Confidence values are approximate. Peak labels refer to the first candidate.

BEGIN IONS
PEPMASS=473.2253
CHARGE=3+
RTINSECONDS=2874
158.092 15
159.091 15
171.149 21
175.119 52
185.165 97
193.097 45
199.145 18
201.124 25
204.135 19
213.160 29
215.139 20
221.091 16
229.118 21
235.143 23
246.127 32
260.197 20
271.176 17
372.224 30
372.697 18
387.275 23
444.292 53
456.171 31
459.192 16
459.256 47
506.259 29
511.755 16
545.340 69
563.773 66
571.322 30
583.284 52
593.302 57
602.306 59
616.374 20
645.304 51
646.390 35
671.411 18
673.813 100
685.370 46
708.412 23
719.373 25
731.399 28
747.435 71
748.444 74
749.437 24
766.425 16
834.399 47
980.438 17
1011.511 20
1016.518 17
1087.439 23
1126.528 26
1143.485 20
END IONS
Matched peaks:
  260.197 y2
  1011.511 y8
  506.259 y8^2
  1126.528 y9
  563.773 y9^2
  645.304 y10^2
  673.813 y11^2
Proposed peptide: AGYDTSDREYIK [high]
Monoisotopic mass: 1416.6521 Da
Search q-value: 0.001
Source protein: Glutamate--tRNA ligase (gltX, O67271)
Organism: Aquifex aeolicus
Observed mass: 1416.654 Da

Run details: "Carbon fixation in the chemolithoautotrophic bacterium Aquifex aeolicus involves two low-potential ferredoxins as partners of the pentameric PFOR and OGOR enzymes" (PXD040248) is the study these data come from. The material is from Aquifex aeolicus. Sample details: strain: VF5; material: cells; medium: SME mineral medium with H2/CO2 and thiosulfate; time: late exponential phase; extract: soluble fraction. Peptides were generated by digestion with trypsin. Recorded with HCD fragmentation (instrument: Q Exactive).